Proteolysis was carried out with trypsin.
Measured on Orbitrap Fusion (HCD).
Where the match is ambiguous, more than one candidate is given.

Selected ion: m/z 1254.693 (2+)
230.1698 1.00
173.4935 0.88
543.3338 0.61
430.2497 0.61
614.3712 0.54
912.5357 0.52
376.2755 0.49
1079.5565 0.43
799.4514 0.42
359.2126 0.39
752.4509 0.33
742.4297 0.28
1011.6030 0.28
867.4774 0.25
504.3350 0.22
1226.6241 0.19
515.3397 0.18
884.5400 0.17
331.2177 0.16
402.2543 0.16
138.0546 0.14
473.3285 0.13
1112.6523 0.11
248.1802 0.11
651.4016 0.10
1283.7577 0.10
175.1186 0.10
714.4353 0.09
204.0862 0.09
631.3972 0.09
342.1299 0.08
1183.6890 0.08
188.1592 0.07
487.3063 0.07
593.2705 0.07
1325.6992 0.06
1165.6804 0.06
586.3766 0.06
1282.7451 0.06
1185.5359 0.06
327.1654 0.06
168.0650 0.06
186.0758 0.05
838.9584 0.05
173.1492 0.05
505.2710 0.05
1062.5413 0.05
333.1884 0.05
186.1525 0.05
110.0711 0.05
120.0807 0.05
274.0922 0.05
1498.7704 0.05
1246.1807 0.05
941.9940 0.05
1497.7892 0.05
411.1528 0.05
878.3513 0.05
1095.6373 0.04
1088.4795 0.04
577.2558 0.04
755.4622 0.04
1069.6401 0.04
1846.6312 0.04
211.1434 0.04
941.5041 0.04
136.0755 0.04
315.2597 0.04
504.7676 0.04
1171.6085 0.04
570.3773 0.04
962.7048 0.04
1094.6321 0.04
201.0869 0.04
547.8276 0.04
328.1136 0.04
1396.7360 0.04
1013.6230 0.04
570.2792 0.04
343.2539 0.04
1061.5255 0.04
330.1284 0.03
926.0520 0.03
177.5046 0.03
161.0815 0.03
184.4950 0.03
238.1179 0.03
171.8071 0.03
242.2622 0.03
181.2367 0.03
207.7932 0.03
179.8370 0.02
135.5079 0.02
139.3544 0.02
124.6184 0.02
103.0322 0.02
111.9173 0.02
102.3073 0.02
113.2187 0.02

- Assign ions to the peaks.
  376.2755 [y1 +K(tmt)] | 504.3350 [y2 +Q] | 651.4016 [y3 +F] | 752.4509 [y4 +T] | 867.4774 [y5 +D] | 1079.5565 [y7 +PD] | 1226.6241 [y8 +F] | 1325.6992 [y9 +V] | 1396.7360 [y10 +A] | 1497.7892 [y11 +T] | 359.2126 [b1 +(tmt)-E] | 430.2497 [b2 +A] | 543.3338 [b3 +L] | 614.3712 [b4 +A] | 742.4297 [b5 +Q] | 799.4514 [b6 +G] | 912.5357 [b7 +L] | 1011.6030 [b8 +V] | 1112.6523 [b9 +T] | 1183.6890 [b10 +A] | 487.3063 [y2-NH3] | 1094.6321 [b9-H2O] | 1165.6804 [b10-H2O] | 331.2177 [a1] | 402.2543 [a2] | 515.3397 [a3] | 586.3766 [a4] | 714.4353 [a5] | 884.5400 [a7] | 1246.1807 [precursor-NH3++] | 328.1136 [int PDD] | 120.0807 [immonium F] | 230.1698 [cleaved tag] | 1095.6373 [b9-H2O isotope]

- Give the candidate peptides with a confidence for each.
    (tmt)-EALAQGLVTAVFPDDTFQK(tmt)	very high, 99%

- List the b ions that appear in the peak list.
  b1, b2, b3, b4, b5, b6, b7, b8, b9 and b10.

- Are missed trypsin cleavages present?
  None were missed.